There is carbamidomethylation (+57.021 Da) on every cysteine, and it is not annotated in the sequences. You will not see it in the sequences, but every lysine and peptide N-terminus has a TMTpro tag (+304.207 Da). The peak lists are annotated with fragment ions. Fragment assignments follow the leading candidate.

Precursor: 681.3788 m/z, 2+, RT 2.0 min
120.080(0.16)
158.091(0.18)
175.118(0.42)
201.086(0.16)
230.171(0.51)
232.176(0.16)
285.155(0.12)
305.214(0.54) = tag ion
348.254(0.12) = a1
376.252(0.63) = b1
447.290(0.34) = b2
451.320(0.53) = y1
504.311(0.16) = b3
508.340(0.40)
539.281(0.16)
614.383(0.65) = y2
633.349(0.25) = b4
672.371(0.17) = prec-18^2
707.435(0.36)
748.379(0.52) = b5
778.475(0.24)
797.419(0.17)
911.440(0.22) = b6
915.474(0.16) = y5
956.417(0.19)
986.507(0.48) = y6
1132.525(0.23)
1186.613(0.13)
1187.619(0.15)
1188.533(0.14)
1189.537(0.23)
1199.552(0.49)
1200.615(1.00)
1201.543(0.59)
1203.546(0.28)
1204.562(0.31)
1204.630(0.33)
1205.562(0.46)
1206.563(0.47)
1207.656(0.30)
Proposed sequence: AAGEDYK (0.99)
Chemical formula: C48[13C]14H98N10[15N]4O19; Theoretical neutral mass: 1360.7484 Da; Mass error: -3.9 ppm; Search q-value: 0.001; Source protein: Tryptophan--tRNA ligase, cytoplasmic (WARS1, P23381); Observed mass: 1360.743 Da; Cleavage: one end was not made by the enzyme

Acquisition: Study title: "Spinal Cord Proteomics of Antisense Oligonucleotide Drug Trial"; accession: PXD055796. The specimen is from Homo sapiens. Sample conditions: run type: fraction series; material: spinal cord tissue; extract: high-pH reversed-phase peptide fraction; fraction: 58. Protein cleavage by trypsin. Instrument: Orbitrap Astral (fragmentation by HCD).